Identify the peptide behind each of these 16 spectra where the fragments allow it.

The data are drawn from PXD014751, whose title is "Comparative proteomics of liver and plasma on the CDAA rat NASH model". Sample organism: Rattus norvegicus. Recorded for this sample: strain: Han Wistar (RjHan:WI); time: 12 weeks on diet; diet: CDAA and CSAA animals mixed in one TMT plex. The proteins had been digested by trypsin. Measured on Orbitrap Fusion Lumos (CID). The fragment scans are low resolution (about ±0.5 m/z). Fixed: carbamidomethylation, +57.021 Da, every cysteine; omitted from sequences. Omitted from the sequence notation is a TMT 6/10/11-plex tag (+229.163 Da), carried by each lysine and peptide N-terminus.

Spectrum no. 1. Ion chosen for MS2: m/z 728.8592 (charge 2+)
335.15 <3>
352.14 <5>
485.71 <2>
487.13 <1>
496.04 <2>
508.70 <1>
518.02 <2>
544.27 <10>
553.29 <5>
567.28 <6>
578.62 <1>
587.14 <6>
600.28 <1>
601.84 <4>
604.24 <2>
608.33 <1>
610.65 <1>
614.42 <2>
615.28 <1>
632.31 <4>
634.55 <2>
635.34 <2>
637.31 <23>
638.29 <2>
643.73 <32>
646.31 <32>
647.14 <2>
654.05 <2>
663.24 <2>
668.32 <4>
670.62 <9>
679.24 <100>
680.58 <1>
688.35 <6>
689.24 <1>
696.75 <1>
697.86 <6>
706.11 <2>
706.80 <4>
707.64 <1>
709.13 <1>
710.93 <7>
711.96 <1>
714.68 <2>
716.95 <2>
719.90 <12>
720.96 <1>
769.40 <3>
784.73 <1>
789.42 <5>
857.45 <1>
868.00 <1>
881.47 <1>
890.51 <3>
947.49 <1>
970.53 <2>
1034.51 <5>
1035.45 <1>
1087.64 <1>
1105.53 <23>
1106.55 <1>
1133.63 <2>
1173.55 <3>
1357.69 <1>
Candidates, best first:
* SEEITTGSAWF (confidence 99%)
Modifications: only the fixed ones; Observed mass: 1455.704 Da
Peak assignments:
1105.53: b9
719.90: parent-H2O++
688.35: b4
567.28: y5
789.42: b5
1034.51: b8
352.14: y2
668.32: y6
769.40: y7
890.51: b6
335.15: y2-NH3
1106.55: b9 iso1
689.24: b4 iso1
947.49: b7
1035.45: b8 iso1

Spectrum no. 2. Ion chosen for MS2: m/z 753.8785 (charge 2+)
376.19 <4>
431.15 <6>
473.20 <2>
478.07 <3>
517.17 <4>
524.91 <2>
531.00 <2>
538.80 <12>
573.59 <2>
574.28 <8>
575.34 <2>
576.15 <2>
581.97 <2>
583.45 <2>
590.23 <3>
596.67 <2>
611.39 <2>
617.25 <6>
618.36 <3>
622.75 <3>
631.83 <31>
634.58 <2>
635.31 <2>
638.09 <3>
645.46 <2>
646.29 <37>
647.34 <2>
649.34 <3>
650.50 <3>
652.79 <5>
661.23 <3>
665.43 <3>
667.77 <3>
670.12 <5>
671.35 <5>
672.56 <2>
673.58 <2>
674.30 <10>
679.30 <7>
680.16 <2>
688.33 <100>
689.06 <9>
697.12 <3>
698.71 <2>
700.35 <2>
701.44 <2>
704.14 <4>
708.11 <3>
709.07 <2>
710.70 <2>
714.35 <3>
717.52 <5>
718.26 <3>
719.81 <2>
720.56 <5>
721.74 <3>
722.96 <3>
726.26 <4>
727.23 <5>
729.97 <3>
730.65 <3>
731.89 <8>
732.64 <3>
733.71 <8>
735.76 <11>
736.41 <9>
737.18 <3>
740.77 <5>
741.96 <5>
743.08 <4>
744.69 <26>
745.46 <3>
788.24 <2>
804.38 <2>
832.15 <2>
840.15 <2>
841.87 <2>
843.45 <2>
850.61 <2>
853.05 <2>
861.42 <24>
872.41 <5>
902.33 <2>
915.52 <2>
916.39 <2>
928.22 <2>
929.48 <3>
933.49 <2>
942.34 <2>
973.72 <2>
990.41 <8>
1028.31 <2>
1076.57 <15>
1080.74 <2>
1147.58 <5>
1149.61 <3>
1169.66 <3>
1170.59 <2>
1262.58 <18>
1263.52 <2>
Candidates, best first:
* ESAEPEGFADIL (confidence 99%)
Modifications: only the fixed ones; Observed mass: 1505.742 Da
Peak assignments:
646.29: b4
744.69: parent-H2O++
861.42: y8
1262.58: b10
1076.57: b8
990.41: y9
431.15: y4
872.41: b6
1147.58: b9
929.48: b7
647.34: b4 iso1
1263.52: b10 iso1
843.45: y8-H2O
635.31: y6

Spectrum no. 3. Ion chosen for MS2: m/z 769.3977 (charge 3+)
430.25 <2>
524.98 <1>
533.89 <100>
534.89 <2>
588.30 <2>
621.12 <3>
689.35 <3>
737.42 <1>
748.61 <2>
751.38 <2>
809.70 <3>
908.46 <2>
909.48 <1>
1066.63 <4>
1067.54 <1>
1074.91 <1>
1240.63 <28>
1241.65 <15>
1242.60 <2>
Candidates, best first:
* SNKYDPPLEDGAMPSAR (confidence 60%)
Observed mass: 2305.171 Da
Peak assignments:
533.89: b5++
1240.63: y12
1241.65: y12 iso1
689.35: y7
809.70: b10++
621.12: y12++
430.25: y4

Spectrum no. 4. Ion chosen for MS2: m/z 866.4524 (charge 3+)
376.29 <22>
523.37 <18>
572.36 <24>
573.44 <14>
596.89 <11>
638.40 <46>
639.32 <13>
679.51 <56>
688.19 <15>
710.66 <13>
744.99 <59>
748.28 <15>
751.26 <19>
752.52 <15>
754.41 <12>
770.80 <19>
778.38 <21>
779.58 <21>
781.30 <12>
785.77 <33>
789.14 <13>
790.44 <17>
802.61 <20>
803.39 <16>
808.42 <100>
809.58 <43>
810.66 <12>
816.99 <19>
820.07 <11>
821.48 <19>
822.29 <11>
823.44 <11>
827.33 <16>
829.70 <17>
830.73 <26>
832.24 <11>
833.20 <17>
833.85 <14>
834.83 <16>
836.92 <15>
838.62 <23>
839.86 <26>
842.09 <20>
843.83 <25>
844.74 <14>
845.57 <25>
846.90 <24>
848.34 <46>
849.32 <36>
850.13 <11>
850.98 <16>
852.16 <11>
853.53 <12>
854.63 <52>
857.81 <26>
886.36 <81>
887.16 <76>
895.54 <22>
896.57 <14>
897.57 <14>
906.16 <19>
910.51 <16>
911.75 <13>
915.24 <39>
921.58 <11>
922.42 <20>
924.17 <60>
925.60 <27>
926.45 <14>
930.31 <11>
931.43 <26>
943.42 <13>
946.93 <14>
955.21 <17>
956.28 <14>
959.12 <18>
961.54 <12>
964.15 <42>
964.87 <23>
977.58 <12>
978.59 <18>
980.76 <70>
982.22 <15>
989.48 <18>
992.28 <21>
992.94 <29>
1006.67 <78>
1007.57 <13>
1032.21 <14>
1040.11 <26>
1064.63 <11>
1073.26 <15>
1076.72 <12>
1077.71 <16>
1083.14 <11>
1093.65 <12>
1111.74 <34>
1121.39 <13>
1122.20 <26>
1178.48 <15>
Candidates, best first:
* FSEDAFNSTFISTIGIDFK (confidence 60%)
* FSDDAFNTTFISTIGIDFK (confidence 30%)
More than one peptide fits the precursor and some of the fragments.
Observed mass: 2596.335 Da
Peak assignments (first sequence):
808.42: y5
886.36: b14-H2O++
980.76: b16++
924.17: b15++
744.99: b11++
679.51: b10-H2O++
638.40: y3
809.58: y5 iso1
1111.74: b18++
376.29: y1
895.54: b14++
523.37: y2
639.32: y3 iso1
921.58: y6

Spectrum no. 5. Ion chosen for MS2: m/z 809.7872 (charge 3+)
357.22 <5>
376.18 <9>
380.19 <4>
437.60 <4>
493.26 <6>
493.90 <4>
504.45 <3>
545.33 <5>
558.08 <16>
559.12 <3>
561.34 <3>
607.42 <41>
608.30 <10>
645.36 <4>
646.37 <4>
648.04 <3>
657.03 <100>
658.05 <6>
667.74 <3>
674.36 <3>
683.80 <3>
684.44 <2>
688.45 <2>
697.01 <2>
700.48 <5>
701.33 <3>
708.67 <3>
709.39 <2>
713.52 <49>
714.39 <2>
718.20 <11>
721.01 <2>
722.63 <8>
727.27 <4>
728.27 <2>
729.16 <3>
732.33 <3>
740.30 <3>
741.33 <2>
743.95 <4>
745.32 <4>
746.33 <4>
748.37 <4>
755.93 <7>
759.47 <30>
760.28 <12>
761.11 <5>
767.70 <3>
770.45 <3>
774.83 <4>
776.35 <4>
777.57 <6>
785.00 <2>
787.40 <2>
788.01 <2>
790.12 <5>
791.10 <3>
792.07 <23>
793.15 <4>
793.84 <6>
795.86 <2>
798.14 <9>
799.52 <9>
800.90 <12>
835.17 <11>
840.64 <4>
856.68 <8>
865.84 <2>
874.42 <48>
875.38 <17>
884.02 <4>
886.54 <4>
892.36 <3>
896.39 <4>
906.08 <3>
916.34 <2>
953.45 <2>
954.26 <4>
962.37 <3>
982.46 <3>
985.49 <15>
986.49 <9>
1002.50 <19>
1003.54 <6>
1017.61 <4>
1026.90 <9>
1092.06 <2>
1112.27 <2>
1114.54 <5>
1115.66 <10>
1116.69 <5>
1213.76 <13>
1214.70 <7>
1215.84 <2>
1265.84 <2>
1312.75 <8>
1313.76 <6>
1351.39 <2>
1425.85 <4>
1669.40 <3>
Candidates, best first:
* TAGAGIGEVEVVIQDPTGQK (confidence 99%)
Modifications: only the fixed ones; Observed mass: 2426.340 Da
Peak assignments:
657.03: b12++
713.52: b13++
874.42: y6
607.42: b11++
759.47: y5
1002.50: y7
875.38: y6 iso1
558.08: b10++
1213.76: b11
760.28: y5 iso1
835.17: b15++
1115.66: y8
376.18: y1
1026.90: b19++
1312.75: b12
1003.54: y7 iso1
1114.54: b10
700.48: b6
1116.69: y8 iso1
1425.85: b13
886.54: b8
645.36: y4-NH3
504.45: y2
561.34: y3
701.33: b6 iso1

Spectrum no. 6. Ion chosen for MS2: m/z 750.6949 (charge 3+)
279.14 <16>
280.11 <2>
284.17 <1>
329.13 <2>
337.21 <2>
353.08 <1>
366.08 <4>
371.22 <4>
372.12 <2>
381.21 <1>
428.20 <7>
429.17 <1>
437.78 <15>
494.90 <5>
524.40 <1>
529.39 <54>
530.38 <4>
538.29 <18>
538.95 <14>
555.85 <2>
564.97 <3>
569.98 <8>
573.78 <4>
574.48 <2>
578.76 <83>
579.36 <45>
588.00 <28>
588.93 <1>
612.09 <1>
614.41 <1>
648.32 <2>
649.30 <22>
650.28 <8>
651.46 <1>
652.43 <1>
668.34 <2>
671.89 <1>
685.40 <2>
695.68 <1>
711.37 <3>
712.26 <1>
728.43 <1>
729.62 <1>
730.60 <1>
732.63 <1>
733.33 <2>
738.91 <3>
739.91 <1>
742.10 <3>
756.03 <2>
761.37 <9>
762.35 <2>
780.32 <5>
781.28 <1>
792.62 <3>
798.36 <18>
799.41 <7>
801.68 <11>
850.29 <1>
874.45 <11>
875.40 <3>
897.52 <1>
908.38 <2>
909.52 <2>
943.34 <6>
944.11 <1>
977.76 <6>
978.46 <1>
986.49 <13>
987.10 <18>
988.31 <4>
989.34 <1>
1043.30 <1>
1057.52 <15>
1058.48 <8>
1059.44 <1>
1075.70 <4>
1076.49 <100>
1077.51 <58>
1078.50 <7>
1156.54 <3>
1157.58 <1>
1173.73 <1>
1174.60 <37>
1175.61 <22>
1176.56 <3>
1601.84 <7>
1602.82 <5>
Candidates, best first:
* ECELINSVPACVPWSPY (confidence 99%)
Modifications: only the fixed ones; Observed mass: 2249.063 Da
Peak assignments:
1076.49: y9
578.76: b8-H2O++
1077.51: y9 iso1
1174.60: b8
588.00: b8++
649.30: y5
538.29: b7++
279.14: y2
1057.52: b7-H2O
437.78: b5++
986.49: b15++
801.68: b12++
874.45: b5
761.37: b4
650.28: y5 iso1
1601.84: b12
1075.70: b7
366.08: y3
875.40: b5 iso1
1156.54: b8-H2O
762.35: b4 iso1
1157.58: b8-H2O iso1

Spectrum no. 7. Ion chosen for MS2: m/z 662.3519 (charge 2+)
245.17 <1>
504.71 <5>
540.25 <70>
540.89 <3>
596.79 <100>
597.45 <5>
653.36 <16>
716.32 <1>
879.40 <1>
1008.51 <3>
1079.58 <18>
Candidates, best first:
* QTQEYEALL (confidence 90%)
Modifications: only the fixed ones; Observed mass: 1322.689 Da
Peak assignments:
1079.58: b7
653.36: parent-H2O++
504.71: b6++
1008.51: b6
245.17: y2
879.40: b5
716.32: b4

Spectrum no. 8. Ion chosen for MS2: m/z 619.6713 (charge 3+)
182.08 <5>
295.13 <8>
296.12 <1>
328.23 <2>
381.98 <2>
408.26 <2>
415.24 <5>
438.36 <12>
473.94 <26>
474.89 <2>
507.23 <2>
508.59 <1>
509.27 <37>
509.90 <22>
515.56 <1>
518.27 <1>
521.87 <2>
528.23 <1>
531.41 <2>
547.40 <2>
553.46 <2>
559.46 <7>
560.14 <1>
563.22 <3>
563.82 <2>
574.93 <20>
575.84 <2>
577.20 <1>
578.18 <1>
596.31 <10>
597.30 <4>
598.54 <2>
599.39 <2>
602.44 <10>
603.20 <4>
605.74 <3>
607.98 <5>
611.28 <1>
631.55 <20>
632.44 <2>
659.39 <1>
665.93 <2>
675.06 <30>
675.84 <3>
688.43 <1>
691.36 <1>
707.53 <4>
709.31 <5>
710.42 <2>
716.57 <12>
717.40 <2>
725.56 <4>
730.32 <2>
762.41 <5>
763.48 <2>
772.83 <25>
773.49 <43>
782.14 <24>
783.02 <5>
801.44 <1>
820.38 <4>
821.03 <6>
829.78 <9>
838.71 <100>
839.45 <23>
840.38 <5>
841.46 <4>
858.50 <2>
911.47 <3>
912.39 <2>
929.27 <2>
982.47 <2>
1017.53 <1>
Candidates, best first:
* AMTTGAIAAMLSTILY (confidence 90%)
Modifications: only the fixed ones; Observed mass: 1855.992 Da
Peak assignments:
838.71: b15++
509.27: y4
675.06: b12++
473.94: b8++
772.83: b14-H2O++
782.14: b14++
574.93: b10++
631.55: b11++
716.57: b13-H2O++
438.36: b7++
596.31: y5
295.13: y2
709.31: y6
182.08: y1
762.41: b6
597.30: y5 iso1
725.56: b13++
911.47: y8
710.42: y6 iso1
665.93: b12-H2O++
982.47: y9
912.39: y8 iso1
763.48: b6 iso1
1017.53: b9

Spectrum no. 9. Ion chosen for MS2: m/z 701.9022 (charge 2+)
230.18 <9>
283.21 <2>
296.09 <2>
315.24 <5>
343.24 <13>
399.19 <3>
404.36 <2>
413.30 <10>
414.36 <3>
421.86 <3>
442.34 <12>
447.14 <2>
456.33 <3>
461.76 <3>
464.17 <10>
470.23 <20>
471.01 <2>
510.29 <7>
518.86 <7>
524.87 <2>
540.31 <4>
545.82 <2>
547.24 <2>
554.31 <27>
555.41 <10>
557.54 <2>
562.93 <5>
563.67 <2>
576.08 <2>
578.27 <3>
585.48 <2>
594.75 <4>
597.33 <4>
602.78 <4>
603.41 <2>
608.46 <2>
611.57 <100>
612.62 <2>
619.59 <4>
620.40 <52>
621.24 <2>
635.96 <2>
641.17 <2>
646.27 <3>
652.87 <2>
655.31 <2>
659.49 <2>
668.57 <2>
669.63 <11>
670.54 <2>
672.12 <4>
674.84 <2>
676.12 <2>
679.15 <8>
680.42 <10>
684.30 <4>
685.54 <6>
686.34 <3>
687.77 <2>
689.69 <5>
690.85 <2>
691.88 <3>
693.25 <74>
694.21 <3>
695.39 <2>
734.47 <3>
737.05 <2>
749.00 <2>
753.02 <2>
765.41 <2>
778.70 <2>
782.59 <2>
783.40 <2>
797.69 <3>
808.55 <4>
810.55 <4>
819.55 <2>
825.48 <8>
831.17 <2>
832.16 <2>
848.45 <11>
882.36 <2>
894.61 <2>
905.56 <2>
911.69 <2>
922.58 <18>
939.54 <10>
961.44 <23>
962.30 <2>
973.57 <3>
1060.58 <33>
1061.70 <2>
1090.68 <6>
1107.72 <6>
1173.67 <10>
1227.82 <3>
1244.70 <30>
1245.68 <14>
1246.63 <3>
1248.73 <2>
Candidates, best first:
* LVLNRNPANY (confidence 99%)
Modifications: only the fixed ones; Observed mass: 1401.790 Da
Peak assignments:
611.57: b9++
693.25: parent-H2O++
1060.58: y9
554.31: b8++
961.44: y8
470.23: b6++
922.58: b6-NH3
343.24: b1
442.34: b2
669.63: b4
848.45: y7
555.41: b3
939.54: b6
413.30: b5++
464.17: y4
825.48: b5
1107.72: b8
1090.68: b8-NH3
315.24: a1
808.55: b5-NH3
578.27: y5
734.47: y6
447.14: y4-NH3
1061.70: y9 iso1
962.30: y8 iso1
296.09: y2
670.54: b4 iso1

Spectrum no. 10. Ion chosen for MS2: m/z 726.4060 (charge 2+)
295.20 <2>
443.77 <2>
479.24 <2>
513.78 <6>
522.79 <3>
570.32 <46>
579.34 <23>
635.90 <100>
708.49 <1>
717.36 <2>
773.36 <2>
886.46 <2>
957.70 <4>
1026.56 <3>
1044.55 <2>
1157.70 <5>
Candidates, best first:
* AVCNVIASLIY (confidence 90%)
Modifications: only the fixed ones; Observed mass: 1450.797 Da
Peak assignments:
579.34: b9++
1157.70: b9
957.70: b7
1026.56: b8-H2O
886.46: b6
717.36: parent-H2O++
773.36: b5
1044.55: b8
295.20: y2

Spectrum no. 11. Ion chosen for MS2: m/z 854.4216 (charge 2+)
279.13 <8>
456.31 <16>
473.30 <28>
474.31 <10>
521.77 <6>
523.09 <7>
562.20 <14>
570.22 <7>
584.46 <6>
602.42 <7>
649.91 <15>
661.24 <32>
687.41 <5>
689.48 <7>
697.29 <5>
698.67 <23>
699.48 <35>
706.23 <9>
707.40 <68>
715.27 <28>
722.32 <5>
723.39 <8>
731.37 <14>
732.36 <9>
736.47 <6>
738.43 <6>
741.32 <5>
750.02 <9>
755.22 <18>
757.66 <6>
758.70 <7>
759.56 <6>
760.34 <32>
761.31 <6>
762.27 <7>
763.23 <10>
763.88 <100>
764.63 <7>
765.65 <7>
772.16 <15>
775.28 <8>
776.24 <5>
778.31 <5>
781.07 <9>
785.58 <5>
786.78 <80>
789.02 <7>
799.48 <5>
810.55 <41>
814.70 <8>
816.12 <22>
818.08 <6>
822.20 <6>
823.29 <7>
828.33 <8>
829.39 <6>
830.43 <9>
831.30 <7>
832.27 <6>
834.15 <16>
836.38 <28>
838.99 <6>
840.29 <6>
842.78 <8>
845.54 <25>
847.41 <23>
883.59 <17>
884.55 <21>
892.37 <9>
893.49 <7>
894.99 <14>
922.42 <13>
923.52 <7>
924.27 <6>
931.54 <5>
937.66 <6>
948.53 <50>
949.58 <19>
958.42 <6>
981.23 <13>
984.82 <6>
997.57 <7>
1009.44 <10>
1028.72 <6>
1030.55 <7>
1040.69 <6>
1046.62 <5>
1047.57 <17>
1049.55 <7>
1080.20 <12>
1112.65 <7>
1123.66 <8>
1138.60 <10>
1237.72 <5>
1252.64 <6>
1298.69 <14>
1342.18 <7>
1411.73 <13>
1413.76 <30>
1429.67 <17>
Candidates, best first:
* LINEPSNDWDIY (confidence 90%)
Modifications: only the fixed ones; Observed mass: 1706.829 Da
Peak assignments:
699.48: b4
1413.76: b10
845.54: parent-H2O++
883.59: b6
456.31: b2
1298.69: b9
1138.60: y9
1009.44: y8
1112.65: b8
997.57: b7
1252.64: y10

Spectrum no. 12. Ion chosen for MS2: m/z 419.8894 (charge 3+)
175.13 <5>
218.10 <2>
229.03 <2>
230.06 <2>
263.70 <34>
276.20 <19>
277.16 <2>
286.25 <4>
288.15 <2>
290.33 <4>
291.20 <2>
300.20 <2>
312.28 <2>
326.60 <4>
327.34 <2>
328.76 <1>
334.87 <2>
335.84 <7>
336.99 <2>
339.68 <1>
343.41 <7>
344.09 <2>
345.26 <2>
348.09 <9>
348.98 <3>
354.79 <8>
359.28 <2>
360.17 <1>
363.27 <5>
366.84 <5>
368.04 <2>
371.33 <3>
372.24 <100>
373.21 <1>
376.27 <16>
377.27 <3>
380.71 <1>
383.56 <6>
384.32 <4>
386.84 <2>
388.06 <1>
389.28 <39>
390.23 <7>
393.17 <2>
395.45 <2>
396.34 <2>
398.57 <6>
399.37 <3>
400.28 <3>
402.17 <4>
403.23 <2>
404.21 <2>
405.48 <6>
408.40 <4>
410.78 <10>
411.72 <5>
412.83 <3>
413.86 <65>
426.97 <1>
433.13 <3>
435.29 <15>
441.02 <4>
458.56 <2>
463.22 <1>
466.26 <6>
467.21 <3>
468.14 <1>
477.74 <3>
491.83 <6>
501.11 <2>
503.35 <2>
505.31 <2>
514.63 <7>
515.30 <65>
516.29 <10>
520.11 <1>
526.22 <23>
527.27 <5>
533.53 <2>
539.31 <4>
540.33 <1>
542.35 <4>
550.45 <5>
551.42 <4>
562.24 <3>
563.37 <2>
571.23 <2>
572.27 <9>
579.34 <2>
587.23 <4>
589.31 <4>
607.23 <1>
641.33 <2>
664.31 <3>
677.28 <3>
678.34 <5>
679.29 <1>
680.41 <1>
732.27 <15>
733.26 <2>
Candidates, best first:
* IGDGCHLTR (confidence 99%)
Modifications: only the fixed ones; Observed mass: 1256.646 Da
Peak assignments:
372.24: a2 or y6++
413.86: parent-H2O+++
515.30: b3
389.28: y3
263.70: y4++
526.22: y4
276.20: y2
732.27: b5
435.29: b6++
516.29: b3 iso1
572.27: b4
390.23: y3 iso1
175.13: y1
527.27: y4 iso1
733.26: b5 iso1

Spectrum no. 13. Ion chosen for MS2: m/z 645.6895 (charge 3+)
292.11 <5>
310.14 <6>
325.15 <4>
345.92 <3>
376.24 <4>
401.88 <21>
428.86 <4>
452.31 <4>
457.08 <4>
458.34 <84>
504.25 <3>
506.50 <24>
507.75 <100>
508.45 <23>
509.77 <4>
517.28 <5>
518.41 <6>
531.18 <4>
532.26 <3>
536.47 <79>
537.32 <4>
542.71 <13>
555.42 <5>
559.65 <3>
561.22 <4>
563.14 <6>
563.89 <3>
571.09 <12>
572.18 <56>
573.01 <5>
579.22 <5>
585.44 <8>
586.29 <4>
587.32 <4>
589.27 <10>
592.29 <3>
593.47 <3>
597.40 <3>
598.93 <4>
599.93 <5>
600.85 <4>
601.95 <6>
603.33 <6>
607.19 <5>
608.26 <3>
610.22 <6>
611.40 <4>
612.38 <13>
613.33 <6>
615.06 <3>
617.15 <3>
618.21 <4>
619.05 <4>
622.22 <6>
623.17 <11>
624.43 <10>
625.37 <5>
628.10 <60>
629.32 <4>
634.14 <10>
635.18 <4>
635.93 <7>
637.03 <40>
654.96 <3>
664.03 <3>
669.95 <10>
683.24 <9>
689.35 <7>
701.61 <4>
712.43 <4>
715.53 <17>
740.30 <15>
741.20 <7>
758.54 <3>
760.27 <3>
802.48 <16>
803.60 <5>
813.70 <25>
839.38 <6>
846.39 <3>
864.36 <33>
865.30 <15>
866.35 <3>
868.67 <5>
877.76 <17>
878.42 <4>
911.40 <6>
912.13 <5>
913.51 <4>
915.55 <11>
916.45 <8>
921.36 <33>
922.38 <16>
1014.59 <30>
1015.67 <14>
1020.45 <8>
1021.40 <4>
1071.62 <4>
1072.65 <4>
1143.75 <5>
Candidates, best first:
* LAFQLLVGPCTPVQY (confidence 90%)
Modifications: only the fixed ones; Observed mass: 1934.047 Da
Peak assignments:
507.75: b7++
458.34: b6++
536.47: b8++
864.36: y7
921.36: y8
1014.59: b7
813.70: b13++
401.88: b5++
715.53: b11++
877.76: b14++
802.48: b5
922.38: y8 iso1
865.30: y7 iso1
1015.67: b7 iso1
915.55: b6
589.27: y5-H2O
1020.45: y9
916.45: b6 iso1
689.35: b4
310.14: y2
292.11: y2-H2O
803.60: b5 iso1
607.19: y5
1021.40: y9 iso1
1071.62: b8

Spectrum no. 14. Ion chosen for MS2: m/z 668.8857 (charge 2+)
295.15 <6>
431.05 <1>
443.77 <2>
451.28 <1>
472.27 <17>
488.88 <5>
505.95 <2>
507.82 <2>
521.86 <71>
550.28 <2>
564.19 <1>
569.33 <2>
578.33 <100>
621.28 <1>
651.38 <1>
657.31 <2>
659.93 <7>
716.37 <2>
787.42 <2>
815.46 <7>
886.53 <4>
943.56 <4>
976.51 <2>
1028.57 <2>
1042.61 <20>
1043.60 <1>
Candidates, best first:
* ATSQVVAGVIY (confidence 99%)
Modifications: only the fixed ones; Observed mass: 1335.757 Da
Peak assignments:
1042.61: b9
472.27: b3-NH3
815.46: b6
659.93: parent-H2O++
295.15: y2
943.56: b8
886.53: b7
787.42: a6
716.37: b5
451.28: y4
1043.60: b9 iso1

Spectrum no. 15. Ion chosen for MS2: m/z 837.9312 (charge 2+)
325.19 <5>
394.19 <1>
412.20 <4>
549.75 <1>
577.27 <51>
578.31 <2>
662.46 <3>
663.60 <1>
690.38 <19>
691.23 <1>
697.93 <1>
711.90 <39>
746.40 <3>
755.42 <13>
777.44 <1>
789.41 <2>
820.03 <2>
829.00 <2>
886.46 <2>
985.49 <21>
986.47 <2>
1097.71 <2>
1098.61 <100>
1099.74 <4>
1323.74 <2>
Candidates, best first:
* SQYDYVLPQVSF (confidence 90%)
Modifications: only the fixed ones; Observed mass: 1673.848 Da
Peak assignments:
1098.61: b7
577.27: y5
985.49: b6
690.38: y6
1099.74: b7 iso1
886.46: b5
789.41: y7
578.31: y5 iso1
1323.74: b9
986.47: b6 iso1
691.23: y6 iso1

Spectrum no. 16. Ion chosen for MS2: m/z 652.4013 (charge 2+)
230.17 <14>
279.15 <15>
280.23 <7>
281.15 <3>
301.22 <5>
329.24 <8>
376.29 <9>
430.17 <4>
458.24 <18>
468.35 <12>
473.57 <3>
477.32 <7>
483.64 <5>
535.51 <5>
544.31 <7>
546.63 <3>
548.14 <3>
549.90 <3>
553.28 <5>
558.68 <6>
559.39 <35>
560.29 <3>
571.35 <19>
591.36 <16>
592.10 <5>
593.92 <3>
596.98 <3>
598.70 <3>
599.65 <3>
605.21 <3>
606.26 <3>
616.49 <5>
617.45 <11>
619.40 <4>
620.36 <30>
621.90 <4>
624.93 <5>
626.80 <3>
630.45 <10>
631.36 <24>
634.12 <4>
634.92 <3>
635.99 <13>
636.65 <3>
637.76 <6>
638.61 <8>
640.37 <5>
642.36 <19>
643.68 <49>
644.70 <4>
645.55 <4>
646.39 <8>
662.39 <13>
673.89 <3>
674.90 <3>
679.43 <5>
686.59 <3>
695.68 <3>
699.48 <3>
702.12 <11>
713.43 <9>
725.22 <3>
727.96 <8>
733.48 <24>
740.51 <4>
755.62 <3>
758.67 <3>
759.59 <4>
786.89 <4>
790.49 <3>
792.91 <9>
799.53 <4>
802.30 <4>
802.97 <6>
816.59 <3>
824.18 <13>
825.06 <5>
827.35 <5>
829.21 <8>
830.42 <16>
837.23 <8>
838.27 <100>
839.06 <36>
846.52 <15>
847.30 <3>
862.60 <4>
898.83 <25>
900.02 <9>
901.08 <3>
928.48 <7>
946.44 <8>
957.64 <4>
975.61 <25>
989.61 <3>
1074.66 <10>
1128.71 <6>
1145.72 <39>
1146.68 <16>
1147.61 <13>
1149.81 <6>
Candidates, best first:
* VELAANTK (confidence 99%)
Modifications: only the fixed ones; Observed mass: 1302.788 Da
Peak assignments:
643.68: parent-H2O++
975.61: y7
733.48: y5
571.35: b3
642.36: b4
458.24: b2
591.36: y3
846.52: y6
662.39: y4
713.43: b5
376.29: y1
329.24: b1
477.32: y2
928.48: b7
553.28: b3-H2O
301.22: a1
957.64: y7-H2O